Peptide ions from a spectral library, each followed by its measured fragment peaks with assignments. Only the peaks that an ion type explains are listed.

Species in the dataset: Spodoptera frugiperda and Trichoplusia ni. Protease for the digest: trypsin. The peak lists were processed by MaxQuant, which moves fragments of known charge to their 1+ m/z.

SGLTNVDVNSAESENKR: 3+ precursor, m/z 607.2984
Peak: 117.066, Intensity: 107 <a2+>
Peak: 143.118, Intensity: 375 <internal GL-CO>
Peak: 145.061, Intensity: 184 <b2+>
Peak: 171.113, Intensity: 203 <internal GL>
Peak: 175.119, Intensity: 500 <y1+>
Peak: 186.124, Intensity: 382 <internal NV-CO>
Peak: 187.108, Intensity: 391 <internal VD-CO>
Peak: 187.143, Intensity: 113 <internal LT-CO>
Peak: 197.129, Intensity: 103 <internal LT-H2O>
Peak: 202.082, Intensity: 117 <internal NS>
Peak: 214.119, Intensity: 307 <internal NV>
Peak: 215.103, Intensity: 242 <internal VD>
Peak: 215.139, Intensity: 202 <internal LT>
Peak: 216.098, Intensity: 646 <internal TN>
Peak: 258.145, Intensity: 245 <b3+>
Peak: 315.166, Intensity: 97 <internal TNV>
Peak: 329.146, Intensity: 289 <internal NVD>
Peak: 341.182, Intensity: 116 <b4-H2O+>
Peak: 359.193, Intensity: 130 <b4+>
Peak: 417.257, Intensity: 156 <y3+>
Peak: 428.212, Intensity: 101 <internal NVDV>
Peak: 430.192, Intensity: 143 <internal TNVD>
Peak: 546.302, Intensity: 93 <y4+>
Peak: 633.332, Intensity: 575 <y5+>
Peak: 744.357, Intensity: 101 <y6-H2O+>
Peak: 762.374, Intensity: 522 <y6+>
Peak: 833.411, Intensity: 472 <y7+>
Peak: 920.443, Intensity: 633 <y8+>
Peak: 1017.460, Intensity: 237 <y9-NH3+>
Peak: 1034.486, Intensity: 1000 <y9+>
Peak: 1116.531, Intensity: 122 <y10-NH3+>
Peak: 1133.555, Intensity: 408 <y10+>
Peak: 1230.572, Intensity: 102 <y11-H2O+>
Peak: 1248.582, Intensity: 640 <y11+>
Peak: 1347.650, Intensity: 205 <y12+>
Estimated confidence: 99%